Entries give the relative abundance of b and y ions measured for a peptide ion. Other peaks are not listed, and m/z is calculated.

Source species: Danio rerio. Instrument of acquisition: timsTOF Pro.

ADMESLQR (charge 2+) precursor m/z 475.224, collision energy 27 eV
303.18 52 y(2)
318.11 28 b(3)
416.26 24 y(3)
503.29 100 y(4)
534.19 34 b(5)
632.34 56 y(5)
763.38 51 y(6)
775.33 7 b(7)
878.40 16 y(7)

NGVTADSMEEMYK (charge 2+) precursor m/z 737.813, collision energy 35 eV
271.14 76 b(3)
310.18 100 y(2)
372.19 100 b(4)
441.22 71 y(3)
443.22 59 b(5)
558.25 14 b(6)
570.26 32 y(4)
699.30 52 y(5)
776.32 20 b(8)
830.34 17 y(6)
917.37 67 y(7)
1032.40 95 y(8)
1034.41 14 b(10)
1103.44 68 y(9)
1204.49 32 y(10)

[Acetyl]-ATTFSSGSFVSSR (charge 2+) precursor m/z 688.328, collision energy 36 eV
316.15 95 b(3)
349.18 73 y(3)
448.25 100 y(4)
463.22 96 b(4)
550.25 30 b(5)
595.32 50 y(5)
682.35 34 y(6)
739.37 42 y(7)
781.34 34 b(8)
826.41 51 y(8)
913.44 80 y(9)
1060.51 42 y(10)
1161.55 43 y(11)

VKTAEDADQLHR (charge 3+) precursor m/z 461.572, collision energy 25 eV
277.16 54 y(4)^2
312.18 24 y(2)
425.26 52 y(3)
527.75 78 y(9)^2
553.32 100 y(4)
578.27 68 y(10)^2
642.32 62 y(11)^2
644.33 34 b(6)
668.35 71 y(5)
715.36 11 b(7)
739.38 34 y(6)
830.39 35 b(8)
854.41 91 y(7)
983.45 30 y(8)

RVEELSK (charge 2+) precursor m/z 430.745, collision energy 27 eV
234.14 23 y(2)
347.23 60 y(3)
385.22 70 b(3)
476.27 35 y(4)
514.26 27 b(4)
627.35 100 b(5)
704.38 10 y(6)
714.38 20 b(6)

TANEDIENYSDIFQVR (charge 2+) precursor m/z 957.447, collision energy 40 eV
416.18 64 b(4)
531.20 69 b(5)
549.31 88 y(4)
644.29 21 b(6)
662.40 100 y(5)
773.33 29 b(7)
864.46 68 y(7)
1027.52 14 y(8)
1050.44 26 b(9)
1141.56 58 y(9)
1270.61 89 y(10)
1383.69 12 y(11)

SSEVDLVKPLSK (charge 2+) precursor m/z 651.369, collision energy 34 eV
234.14 57 y(2)
304.11 100 b(3)
347.23 51 y(3)
403.18 48 b(4)
444.28 58 y(4)
518.21 79 b(5)
572.38 36 y(5)
631.29 58 b(6)
671.45 24 y(6)
730.36 50 b(7)
784.53 39 y(7)
858.46 22 b(8)
899.56 46 y(8)
998.62 52 y(9)
1068.59 35 b(10)
1127.67 25 y(10)
1155.63 34 b(11)

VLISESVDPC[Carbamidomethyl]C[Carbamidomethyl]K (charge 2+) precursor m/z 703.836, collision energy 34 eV
213.16 26 b(2)
307.14 20 y(2)
326.24 14 b(3)
413.28 32 b(4)
467.17 27 y(3)
542.32 37 b(5)
564.23 100 y(4)
629.35 8 b(6)
679.25 72 y(5)
728.42 15 b(7)
778.32 70 y(6)
843.45 16 b(8)
865.35 52 y(7)
994.40 16 y(8)
1081.43 30 y(9)
1194.51 34 y(10)
1307.60 7 y(11)

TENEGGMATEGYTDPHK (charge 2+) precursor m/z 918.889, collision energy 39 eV
231.10 62 b(2)
284.17 45 y(2)
345.14 77 b(3)
381.22 100 y(3)
474.18 90 b(4)
496.25 16 y(4)
531.20 38 b(5)
588.23 38 b(6)
597.30 55 y(5)
719.27 58 b(7)
760.36 29 y(6)
790.30 36 b(8)
817.38 87 y(7)
891.35 94 b(9)
946.43 59 y(8)
1020.39 29 b(10)
1047.47 14 y(9)
1077.42 38 b(11)
1118.51 32 y(10)
1249.55 19 y(11)
1341.53 39 b(13)
1363.59 33 y(13)
1456.55 32 b(14)

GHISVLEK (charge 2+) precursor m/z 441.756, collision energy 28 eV
195.09 57 b(2)
276.16 94 y(2)
308.17 73 b(3)
389.24 86 y(3)
395.20 99 b(4)
488.31 74 y(4)
494.27 100 b(5)
575.34 51 y(5)
607.36 37 b(6)
688.42 66 y(6)
736.40 12 b(7)

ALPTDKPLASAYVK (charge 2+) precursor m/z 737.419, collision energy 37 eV
246.18 21 y(2)
282.18 47 b(3)
383.23 5 b(4)
498.26 19 b(5)
567.31 28 y(5)
626.35 36 b(6)
638.35 5 y(6)
723.40 11 b(7)
751.43 26 y(7)
836.49 5 b(8)
848.49 100 y(8)
907.52 5 b(9)
976.58 19 y(9)
994.56 20 b(10)
1065.59 11 b(11)
1091.61 42 y(10)
1192.66 17 y(11)
1228.66 19 b(12)
1289.71 23 y(12)
1327.73 23 b(13)

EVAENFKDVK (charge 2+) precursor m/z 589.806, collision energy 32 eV
229.12 24 b(2)
246.18 28 y(2)
300.16 11 b(3)
361.21 62 y(3)
429.20 8 b(4)
489.30 44 y(4)
543.24 18 b(5)
636.37 32 y(5)
690.31 13 b(6)
750.41 59 y(6)
818.40 13 b(7)
879.46 15 y(7)
933.43 36 b(8)
950.49 100 y(8)
1032.50 22 b(9)
1049.56 10 y(9)

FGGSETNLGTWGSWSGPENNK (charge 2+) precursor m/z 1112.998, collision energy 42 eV
261.16 26 y(2)
349.15 40 b(4)
375.20 23 y(3)
478.19 10 b(5)
579.24 20 b(6)
601.29 44 y(5)
658.32 100 y(6)
693.28 34 b(7)
745.35 68 y(7)
806.37 56 b(8)
863.39 14 b(9)
931.43 32 y(8)
964.44 14 b(10)
1018.46 44 y(9)
1075.48 36 y(10)
1150.52 68 b(11)
1261.56 25 y(11)
1294.57 12 b(13)
1646.76 12 y(15)

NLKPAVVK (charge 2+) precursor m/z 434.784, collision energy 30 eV
228.13 9 b(2)
246.18 8 y(2)
345.25 19 y(3)
356.23 20 b(3)
416.29 16 y(4)
453.28 5 b(4)
513.34 100 y(5)
524.32 24 b(5)
623.39 46 b(6)
641.43 45 y(6)
722.46 7 b(7)
754.52 6 y(7)